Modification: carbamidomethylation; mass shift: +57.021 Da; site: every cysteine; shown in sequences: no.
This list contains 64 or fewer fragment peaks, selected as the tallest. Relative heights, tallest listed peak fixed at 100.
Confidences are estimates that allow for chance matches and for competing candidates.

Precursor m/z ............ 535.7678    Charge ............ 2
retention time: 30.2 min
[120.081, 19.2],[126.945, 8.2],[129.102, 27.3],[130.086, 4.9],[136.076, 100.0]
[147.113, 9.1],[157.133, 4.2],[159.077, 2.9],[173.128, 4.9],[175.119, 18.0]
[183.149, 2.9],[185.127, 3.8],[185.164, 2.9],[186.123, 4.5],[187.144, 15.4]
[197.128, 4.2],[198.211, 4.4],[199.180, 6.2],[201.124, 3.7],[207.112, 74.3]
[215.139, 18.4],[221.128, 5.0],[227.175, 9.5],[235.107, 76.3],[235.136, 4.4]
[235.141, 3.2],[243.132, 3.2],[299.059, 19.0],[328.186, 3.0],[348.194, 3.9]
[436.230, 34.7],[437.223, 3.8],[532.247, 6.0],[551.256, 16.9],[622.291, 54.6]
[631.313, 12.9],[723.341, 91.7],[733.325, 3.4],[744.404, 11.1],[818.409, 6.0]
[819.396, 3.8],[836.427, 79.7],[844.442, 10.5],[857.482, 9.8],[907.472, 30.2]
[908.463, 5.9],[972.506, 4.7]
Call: YALTADFNR
Match confidence: very strong, 99%
Formula: C48H71N13O15
Theoretical neutral mass: 1069.5193 Da
Bonds covered: 6 of 8
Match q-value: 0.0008
Protein match: Collagen alpha-1(XII) chain (COL12A1, A0A2B4S6I8)
Residues: 362-370
Measured neutral mass: 1069.521 Da
Order taken from the database: Y1-A2, F7-N8
Ion assignments: imm F = 120.081 | imm Y = 136.076 | int AL-CO = 157.133 | y1 = 175.119 | int AL = 185.127 | int LT-CO = 187.144 | int LT-H2O = 197.128 | a2 = 207.112 | int LT = 215.139 | b2 = 235.107 | b3 = 348.194 | y3 = 436.230 | y4 = 551.256 | y5 = 622.291 | y6 = 723.341 | y7-H2O = 818.409 | y7-NH3 = 819.396 | y7 = 836.427

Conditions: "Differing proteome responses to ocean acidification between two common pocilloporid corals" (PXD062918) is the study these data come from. The sample is from Stylophora pistillata. The study asks how two pocilloporid corals, Stylophora pistillata and Pocillopora damicornis, adjust their proteomes to ocean acidification. Colonies were kept for about two months in seawater at control (~480 ppm), moderate (~940 ppm) or high (~2800 ppm) pCO2, and whole-body tissue was analysed by label-free quantitative proteomics with three or more replicates per species and treatment. Tissue lysed in 5% SDS buffer with grinding and sonication, reduced (DTT), alkylated (IAA), ethanol-precipitated, digested with trypsin, C18 SPE desalted; label-free LC-MS/MS on Q Exactive HF (P. damicornis) and Orbitrap Fusion Lumos. The protease used was trypsin. Fragmentation used: HCD.